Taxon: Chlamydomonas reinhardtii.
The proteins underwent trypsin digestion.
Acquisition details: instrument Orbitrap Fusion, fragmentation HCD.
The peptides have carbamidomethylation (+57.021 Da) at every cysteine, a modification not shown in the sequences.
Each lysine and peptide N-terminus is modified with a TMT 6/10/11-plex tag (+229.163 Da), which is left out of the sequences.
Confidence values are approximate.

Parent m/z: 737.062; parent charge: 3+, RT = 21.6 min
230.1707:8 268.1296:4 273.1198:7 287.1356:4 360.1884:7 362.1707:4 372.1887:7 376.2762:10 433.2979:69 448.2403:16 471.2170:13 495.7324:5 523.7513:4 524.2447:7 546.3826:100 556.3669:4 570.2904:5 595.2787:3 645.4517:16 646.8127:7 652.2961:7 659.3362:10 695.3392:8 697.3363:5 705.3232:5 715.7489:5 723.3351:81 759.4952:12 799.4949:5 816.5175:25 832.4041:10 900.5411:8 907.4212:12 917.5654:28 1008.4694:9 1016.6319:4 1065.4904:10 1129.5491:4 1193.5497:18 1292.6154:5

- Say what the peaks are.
  230.1707 intact tag
273.1198 int TGN
287.1356 int TGQ
372.1887 int VTGN
376.2762 y1
433.2979 y2
448.2403 b1
546.3826 y3
570.2904 int PSTGQV
595.2787 b2
645.4517 y4
652.2961 b3
659.3362 b4-CH4SO
695.3392 a4
705.3232 b4-H2O
723.3351 b4
759.4952 y5
799.4949 y6-NH3
816.5175 y6
900.5411 y7-NH3
907.4212 b6
917.5654 y7
1008.4694 b7
1016.6319 y8
1065.4904 b8
1129.5491 b9-CH4SO
1193.5497 b9
1292.6154 b10

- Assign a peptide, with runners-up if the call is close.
  1. W[Dioxidation]M[Oxidation]GAPSTGQVTGNVLGK [0.90]

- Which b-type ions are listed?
  b1, b2, b3, b4, b6, b7, b8, b9 and b10.

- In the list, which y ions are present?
  y1, y2, y3, y4, y5, y6, y7 and y8.

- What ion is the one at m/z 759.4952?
  m/z 759.4952, ion y5, the last 5 residues (NVLGK), charge 1+.